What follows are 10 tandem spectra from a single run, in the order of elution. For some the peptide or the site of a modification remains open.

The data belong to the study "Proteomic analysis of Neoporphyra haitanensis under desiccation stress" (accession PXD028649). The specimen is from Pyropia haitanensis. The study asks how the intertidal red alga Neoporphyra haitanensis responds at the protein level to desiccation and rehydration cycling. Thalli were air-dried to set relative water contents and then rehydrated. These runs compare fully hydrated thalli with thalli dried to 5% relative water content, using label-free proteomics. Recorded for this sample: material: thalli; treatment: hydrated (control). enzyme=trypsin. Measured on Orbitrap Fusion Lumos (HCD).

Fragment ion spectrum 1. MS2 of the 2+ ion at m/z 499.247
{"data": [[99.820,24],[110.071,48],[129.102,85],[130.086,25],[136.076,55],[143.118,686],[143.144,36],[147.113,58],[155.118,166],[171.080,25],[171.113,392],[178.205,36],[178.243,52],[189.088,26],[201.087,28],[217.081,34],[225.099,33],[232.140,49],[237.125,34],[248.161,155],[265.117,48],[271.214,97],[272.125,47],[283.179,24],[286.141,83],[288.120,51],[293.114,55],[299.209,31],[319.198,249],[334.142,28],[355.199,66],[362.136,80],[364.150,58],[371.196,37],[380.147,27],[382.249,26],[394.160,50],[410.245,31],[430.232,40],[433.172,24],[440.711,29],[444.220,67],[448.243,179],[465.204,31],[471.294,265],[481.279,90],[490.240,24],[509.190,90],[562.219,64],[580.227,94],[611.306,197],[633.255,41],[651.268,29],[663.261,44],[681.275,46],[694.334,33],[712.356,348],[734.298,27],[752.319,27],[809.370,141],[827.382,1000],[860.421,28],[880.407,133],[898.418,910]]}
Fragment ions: 129.102 [y1-H2O] | 130.086 [y1-NH3] | 136.076 [immonium Y] | 143.118 [a2] | 147.113 [y1] | 171.113 [b2] | 189.088 [int(DT-CO)] | 201.087 [int(EA)] | 217.081 [int(DT)] | 237.125 [int(TY-CO)] | 248.161 [y2] | 265.117 [int(TY)] | 286.141 [b3] | 288.120 [int(ADT)] | 293.114 [int(YE)] | 319.198 [y3] | 362.136 [int(DTY-H2O)] | 364.150 [int(YEA)] | 380.147 [int(DTY)] | 394.160 [int(TYE)] | 430.232 [y4-H2O] | 440.711 [y8-H2O++] | 448.243 [y4] | 490.240 [precursor-H2O++] | 509.190 [int(DTYE)] | 611.306 [y5] | 694.334 [y6-H2O] | 712.356 [y6] | 809.370 [y7-H2O] | 827.382 [y7] | 880.407 [y8-H2O] | 898.418 [y8]
Possible sequences:
1. VADTYEATK (very strong, 99%)

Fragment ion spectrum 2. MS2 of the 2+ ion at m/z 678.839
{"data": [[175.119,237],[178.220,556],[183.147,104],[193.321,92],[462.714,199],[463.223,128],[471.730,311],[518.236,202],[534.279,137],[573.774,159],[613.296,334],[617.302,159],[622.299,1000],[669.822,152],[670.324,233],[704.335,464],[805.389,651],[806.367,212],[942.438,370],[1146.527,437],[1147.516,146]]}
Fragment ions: 175.119 [y1] | 183.147 [a2] | 462.714 [y10-H2O++] | 471.730 [y10++] | 518.236 [y6] | 534.279 [b5-H2O] | 573.774 [y12++] | 613.296 [y13-H2O++] | 617.302 [y7] | 622.299 [y13++] | 669.822 [precursor-H2O++] | 670.324 [precursor-NH3++] | 704.335 [y8] | 805.389 [y9] | 942.438 [y10] | 1146.527 [y12]
Possible sequences:
1. LPGFHTSVGGGGDR (very strong, 99%)

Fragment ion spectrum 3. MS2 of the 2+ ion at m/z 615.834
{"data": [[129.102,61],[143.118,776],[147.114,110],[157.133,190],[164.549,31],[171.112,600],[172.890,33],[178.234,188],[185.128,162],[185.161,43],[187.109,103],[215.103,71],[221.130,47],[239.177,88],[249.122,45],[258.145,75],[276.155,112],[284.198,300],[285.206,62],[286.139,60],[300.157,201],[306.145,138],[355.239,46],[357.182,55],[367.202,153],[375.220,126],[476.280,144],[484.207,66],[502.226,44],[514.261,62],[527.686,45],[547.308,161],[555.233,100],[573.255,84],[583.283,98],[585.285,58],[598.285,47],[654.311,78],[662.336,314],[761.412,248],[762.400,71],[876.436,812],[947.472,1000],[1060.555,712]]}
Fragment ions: 129.102 [y1-H2O] | 143.118 [a2] | 147.114 [y1] | 157.133 [int(LA-CO)] | 171.112 [b2] | 185.128 [int(LA)] | 187.109 [int(DV-CO)] | 215.103 [int(DV)] | 258.145 [y2-H2O] | 276.155 [y2] | 284.198 [b3] | 286.139 [int(ADV)] | 300.157 [int(LAD)] | 355.239 [b4] | 375.220 [y3] | 476.280 [y4] | 547.308 [y5] | 662.336 [y6] | 761.412 [y7] | 876.436 [y8] | 947.472 [y9] | 1060.555 [y10]
Possible sequences:
1. AVLADVDATVEK (very strong, 99%)

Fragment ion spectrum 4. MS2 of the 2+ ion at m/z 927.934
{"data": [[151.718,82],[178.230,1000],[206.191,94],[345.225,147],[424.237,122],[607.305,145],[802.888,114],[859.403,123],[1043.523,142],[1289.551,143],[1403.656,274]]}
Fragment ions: 345.225 [y3] | 859.403 [y7] | 1043.523 [y9] | 1403.656 [y12]
Possible sequences:
1. SGGLHNDMAIHDFDVAR (strong, 90%)

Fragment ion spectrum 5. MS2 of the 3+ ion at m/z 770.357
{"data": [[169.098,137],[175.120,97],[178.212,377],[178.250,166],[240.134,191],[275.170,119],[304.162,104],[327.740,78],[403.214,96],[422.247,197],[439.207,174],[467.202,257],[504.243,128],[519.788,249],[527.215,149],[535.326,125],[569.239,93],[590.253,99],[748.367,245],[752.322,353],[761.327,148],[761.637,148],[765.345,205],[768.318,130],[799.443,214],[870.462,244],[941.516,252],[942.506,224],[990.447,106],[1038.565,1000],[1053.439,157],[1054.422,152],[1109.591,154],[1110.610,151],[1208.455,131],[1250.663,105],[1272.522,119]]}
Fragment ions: 169.098 [int(AP)] | 240.134 [int(APA)] | 275.170 [y2] | 422.247 [y3] | 439.207 [a5] | 467.202 [b5] | 519.788 [y9++] | 527.215 [b11++] | 535.326 [y4] | 752.322 [b8] | 799.443 [y6] | 870.462 [y7] | 941.516 [y8] | 990.447 [y18++] | 1038.565 [y9] | 1053.439 [b11] | 1109.591 [y10]
Possible sequences:
1. ANSGHPGMPM[Oxidation]GM[Oxidation]APAAYTLFQK (weak, 60%)
2. ANSGHPGM[Oxidation]PMGM[Oxidation]APAAYTLFQK (very weak, 30%)
3. ANSGHPGM[Oxidation]PM[Oxidation]GMAPAAYTLFQK (very weak, 5%)

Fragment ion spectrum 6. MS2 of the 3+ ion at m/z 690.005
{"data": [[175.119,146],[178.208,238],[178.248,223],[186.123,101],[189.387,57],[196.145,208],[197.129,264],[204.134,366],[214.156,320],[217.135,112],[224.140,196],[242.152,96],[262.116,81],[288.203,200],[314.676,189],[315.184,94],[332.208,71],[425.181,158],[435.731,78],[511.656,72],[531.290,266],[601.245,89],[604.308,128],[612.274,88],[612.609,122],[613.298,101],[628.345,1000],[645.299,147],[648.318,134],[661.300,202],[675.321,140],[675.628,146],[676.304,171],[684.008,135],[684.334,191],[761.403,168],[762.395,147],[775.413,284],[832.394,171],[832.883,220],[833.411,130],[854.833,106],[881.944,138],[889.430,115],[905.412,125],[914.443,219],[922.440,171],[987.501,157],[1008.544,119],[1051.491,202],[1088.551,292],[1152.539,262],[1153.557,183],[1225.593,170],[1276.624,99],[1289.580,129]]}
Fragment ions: 175.119 [y1] | 214.156 [a2] | 224.140 [b2-H2O] | 242.152 [b2] | 288.203 [y2] | 314.676 [y6++] | 425.181 [int(YFN)] | 531.290 [y5] | 628.345 [y6] | 645.299 [y11++] | 648.318 [b5-H2O] | 684.008 [precursor-H2O+++] | 684.334 [precursor-NH3+++] | 761.403 [b6-H2O] | 762.395 [b6-NH3] | 775.413 [y7] | 832.394 [y14++] | 905.412 [y8-NH3] | 922.440 [y8] | 1051.491 [y9] | 1152.539 [y10] | 1225.593 [y11-CH4SO] | 1289.580 [y11]
Possible sequences:
1. QLYFNLHTEM[Oxidation]FPGGELR (very strong, 99%)

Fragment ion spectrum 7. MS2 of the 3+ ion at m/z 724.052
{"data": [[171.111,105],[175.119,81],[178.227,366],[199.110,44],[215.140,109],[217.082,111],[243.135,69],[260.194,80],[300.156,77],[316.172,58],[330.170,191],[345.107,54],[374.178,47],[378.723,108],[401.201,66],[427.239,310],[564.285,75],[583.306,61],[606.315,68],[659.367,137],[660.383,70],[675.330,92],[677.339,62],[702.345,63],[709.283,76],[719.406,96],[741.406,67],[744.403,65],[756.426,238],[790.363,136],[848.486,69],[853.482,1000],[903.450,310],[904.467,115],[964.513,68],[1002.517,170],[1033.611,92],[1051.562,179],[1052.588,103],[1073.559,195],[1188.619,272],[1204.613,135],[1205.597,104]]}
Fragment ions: 171.111 [int(LG)] | 217.082 [b2] | 300.156 [int(DLA)] | 330.170 [b3] | 378.723 [y8++] | 401.201 [b4] | 427.239 [y9++] | 583.306 [y12++] | 659.367 [y7] | 677.339 [b6] | 756.426 [y8] | 853.482 [y9] | 1051.562 [y11] | 1204.613 [y13-H2O] | 1205.597 [y13-NH3]
Possible sequences:
1. TDLAYLASLGNPTPPPTAAATK (strong, 90%)

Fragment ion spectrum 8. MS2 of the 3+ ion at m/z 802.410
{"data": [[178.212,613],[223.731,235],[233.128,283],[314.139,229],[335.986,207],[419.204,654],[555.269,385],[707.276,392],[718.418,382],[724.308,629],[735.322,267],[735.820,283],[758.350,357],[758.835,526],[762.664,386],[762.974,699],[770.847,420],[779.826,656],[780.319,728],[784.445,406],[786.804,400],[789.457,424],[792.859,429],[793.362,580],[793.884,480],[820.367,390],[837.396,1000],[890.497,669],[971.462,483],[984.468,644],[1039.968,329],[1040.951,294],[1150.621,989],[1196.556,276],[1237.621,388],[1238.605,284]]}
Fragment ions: 419.204 [b8++] | 707.276 [b7-NH3] | 718.418 [y8] | 724.308 [b7] | 789.457 [y9] | 820.367 [b8-NH3] | 837.396 [b8] | 890.497 [y10] | 984.468 [b9] | 1150.621 [y12] | 1237.621 [b12-H2O] | 1238.605 [b12-NH3]
Possible sequences:
1. QGHSEGQIFLASPYTAAASAITGK (strong, 90%)

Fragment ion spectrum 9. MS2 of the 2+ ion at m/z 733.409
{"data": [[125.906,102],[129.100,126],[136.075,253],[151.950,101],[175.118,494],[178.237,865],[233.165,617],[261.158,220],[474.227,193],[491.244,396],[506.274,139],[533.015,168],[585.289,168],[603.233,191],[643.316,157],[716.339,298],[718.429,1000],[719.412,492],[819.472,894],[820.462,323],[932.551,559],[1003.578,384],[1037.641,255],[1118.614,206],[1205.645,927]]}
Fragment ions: 136.075 [immonium Y] | 175.118 [y1] | 233.165 [a2] | 261.158 [b2] | 819.472 [y7] | 932.551 [y8] | 1118.614 [y10] | 1205.645 [y11]
Possible sequences:
1. IFSDALTPVLAYR (very strong, 99%)

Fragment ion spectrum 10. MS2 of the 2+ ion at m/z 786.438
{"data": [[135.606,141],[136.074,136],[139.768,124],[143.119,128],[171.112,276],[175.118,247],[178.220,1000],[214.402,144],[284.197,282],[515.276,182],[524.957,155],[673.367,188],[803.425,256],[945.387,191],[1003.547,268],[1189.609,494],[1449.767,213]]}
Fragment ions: 143.119 [a2] | 171.112 [b2] | 175.118 [y1] | 284.197 [b3] | 803.425 [y7] | 1003.547 [y9] | 1189.609 [y11]
Possible sequences:
1. AVLVDATVLATLDDR (strong, 90%)